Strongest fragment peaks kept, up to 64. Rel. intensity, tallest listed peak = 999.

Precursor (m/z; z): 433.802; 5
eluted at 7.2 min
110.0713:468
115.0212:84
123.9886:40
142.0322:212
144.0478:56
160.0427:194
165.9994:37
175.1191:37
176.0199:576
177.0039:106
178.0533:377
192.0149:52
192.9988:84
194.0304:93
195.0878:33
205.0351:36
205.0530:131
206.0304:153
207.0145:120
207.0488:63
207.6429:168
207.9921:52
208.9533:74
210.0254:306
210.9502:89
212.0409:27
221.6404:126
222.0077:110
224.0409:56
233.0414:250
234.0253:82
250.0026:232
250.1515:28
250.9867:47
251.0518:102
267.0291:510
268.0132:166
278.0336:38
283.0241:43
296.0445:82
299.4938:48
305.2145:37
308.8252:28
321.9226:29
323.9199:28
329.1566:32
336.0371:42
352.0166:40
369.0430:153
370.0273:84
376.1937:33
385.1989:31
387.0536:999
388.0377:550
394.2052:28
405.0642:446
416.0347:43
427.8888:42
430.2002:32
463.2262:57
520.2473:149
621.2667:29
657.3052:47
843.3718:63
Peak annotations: {"175.1191": "y1", "376.1937": "y4", "463.2262": "y5", "520.2473": "y6", "657.3052": "y7", "329.1566": "y7++", "843.3718": "y9", "621.2667": "y13++", "221.6404": "b1++", "250.1515": "b2++", "394.2052": "b6++", "308.8252": "b7+++", "385.1989": "b6-H2O++", "430.2002": "precursor-H2O^5", "110.0713": "imm(H)", "305.2145": "cleaved tag"}
Best candidate: [TMTpro]-HGSGSGHSSSHGQ[Deamidated]HGSGSGR
Conf.: 85%
Also possible: -
Modified residues: a TMTpro tag on the N-terminus and deamidation on Q13
Molecular formula: C78[13C]7H130N32[15N]2O33
Monoisotopic mass: 2163.9715 Da
Matched intensity: 14%
Protein: Hornerin (HRNR, Q86YZ3)
Species: Homo sapiens
Measured neutral mass: 2163.974 Da
Order not shown by the fragments: S3-G6, S8-H11, G12-Q13, G17-G19

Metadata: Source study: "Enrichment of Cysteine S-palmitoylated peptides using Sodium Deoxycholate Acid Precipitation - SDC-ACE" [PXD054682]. Species in the dataset: Acyrthosiphon pisum and Mus musculus. Experimental condition: material: tissue membrane protein fraction (pooled TMT mix of six tissues); tmt channels: kidney, heart, brain, liver, brown adipose tissue, white adipose tissue (2 replicates each), tissue mixture; extract: SDC-ACE enriched de-palmitoylated peptides; method: TMTpro labelling, high pH RP fractionation, Orbitrap Exploris 480, HCD; fraction: high pH fraction 05. Proteins were subjected to digestion with trypsin. Fragmentation used: HCD.